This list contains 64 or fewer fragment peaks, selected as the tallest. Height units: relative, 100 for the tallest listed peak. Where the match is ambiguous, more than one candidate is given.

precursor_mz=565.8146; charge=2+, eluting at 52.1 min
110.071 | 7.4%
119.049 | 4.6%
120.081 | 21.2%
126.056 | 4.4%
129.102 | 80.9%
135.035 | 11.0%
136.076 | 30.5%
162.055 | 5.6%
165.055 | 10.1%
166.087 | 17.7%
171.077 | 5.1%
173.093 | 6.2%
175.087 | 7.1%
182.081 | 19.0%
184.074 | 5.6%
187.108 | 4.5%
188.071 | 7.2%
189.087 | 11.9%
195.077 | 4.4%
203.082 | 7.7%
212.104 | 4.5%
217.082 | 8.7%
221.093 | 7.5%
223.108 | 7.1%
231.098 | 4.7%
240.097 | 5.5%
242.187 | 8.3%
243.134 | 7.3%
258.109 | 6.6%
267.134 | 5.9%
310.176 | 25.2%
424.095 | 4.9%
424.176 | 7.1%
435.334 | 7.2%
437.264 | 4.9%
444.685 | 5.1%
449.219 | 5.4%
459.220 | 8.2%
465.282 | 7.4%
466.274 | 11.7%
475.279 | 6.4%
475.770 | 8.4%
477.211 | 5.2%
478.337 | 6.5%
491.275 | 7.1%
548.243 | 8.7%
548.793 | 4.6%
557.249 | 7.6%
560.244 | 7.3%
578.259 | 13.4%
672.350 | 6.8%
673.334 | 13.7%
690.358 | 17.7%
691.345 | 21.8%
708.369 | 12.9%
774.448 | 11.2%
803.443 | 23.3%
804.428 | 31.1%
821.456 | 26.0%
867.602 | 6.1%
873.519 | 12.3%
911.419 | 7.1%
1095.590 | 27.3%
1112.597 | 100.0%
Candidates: {"QEVHTLIKY": "very high"}
PTMs: none; Share of listed intensity explained: 37%; Backbone bonds with an ion: 5 of 8; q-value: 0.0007; Source protein: Pseudouridylate synthase PUS7L (PUS7L, Q9H0K6); Protein positions: 86-94; Observed mass: 1129.615 Da; Order not shown by the fragments: Q1-E2, H4-L6
Assigned peaks: [(110.07, "imm. H"), (136.08, "imm. Y"), (182.08, "y1"), (240.10, "b2-H2O"), (258.11, "b2"), (310.18, "y2"), (437.26, "y7++"), (465.28, "internal HTLI"), (466.27, "b8-H2O++"), (475.28, "b8++"), (477.21, "b4-NH3"), (578.26, "b5-NH3"), (690.36, "b6-H2O"), (691.35, "b6-NH3"), (708.37, "b6"), (774.45, "y6"), (803.44, "b7-H2O"), (804.43, "b7-NH3"), (821.46, "b7"), (873.52, "y7")]

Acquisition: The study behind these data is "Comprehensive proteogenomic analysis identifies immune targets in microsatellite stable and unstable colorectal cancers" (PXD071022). Taxonomy: Homo sapiens. Conditions of this sample: material: primary tumor tissue (sigmoid colon); clinical group: colon adenocarcinoma; extract: HLA class I peptides (W6/32 immunoprecipitation). Protease treatment was omitted before the peptides were measured. The measurements were made on Orbitrap Ascend.